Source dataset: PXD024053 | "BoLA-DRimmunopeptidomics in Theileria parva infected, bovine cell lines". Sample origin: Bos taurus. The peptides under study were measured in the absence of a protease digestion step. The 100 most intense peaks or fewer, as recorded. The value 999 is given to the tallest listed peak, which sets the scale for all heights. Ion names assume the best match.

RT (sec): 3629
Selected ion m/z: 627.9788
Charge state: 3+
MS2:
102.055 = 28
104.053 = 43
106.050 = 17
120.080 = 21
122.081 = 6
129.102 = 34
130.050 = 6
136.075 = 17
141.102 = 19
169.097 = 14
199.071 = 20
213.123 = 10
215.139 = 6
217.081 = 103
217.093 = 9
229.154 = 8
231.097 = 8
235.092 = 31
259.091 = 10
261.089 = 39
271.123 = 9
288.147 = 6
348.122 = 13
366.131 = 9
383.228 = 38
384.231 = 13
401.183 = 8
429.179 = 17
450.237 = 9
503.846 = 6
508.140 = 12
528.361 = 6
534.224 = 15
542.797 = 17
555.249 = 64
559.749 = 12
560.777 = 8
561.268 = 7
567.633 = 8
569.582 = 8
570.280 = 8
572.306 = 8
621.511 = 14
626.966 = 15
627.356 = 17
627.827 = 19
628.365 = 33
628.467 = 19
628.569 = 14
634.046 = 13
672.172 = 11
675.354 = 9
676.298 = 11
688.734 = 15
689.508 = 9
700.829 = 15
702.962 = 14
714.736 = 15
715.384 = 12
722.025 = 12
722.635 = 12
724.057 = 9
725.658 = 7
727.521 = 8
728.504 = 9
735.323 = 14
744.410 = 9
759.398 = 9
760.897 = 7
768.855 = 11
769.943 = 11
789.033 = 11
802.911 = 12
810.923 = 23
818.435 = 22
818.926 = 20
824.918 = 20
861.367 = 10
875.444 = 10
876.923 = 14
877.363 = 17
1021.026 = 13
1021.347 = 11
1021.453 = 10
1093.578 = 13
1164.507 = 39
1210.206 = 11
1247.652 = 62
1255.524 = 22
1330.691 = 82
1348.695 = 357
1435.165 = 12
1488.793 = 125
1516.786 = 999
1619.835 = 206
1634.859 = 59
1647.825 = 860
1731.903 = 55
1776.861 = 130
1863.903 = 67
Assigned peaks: 102.055 -> Imm-E | 104.053 -> Imm-M | 106.050 -> y1+ | 120.080 -> Imm-F | 136.075 -> Imm-Y | 141.102 -> internal AP-CO | 169.097 -> internal AP | 217.081 -> y2-H2O+ | 235.092 -> y2+ | 261.089 -> internal ME | 348.122 -> y3-H2O+ | 366.131 -> y3+ | 401.183 -> internal TPAM | 429.179 -> internal PAME | 534.224 -> y5+ | 542.797 -> b9++ | 555.249 -> b5+ | 1247.652 -> b10+ | 1330.691 -> b11-H2O+ | 1348.695 -> b11+ | 1488.793 -> a13+ | 1516.786 -> b13+ | 1619.835 -> a14+ | 1647.825 -> b14+ | 1776.861 -> b15+
Suggested sequence: RDAPDIRFIYTPAMES
Assignment confidence: 90%
Modifications: none
Formula: C83H128N22O26S
Theoretical neutral mass: 1880.9091 Da
Matched intensity: 75%
Bond coverage: 7 of 15
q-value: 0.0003
Species: Bos taurus
Neutral mass: 1880.915 Da
Stretches of unproven order: R1-D5, I6-I9, P12-A13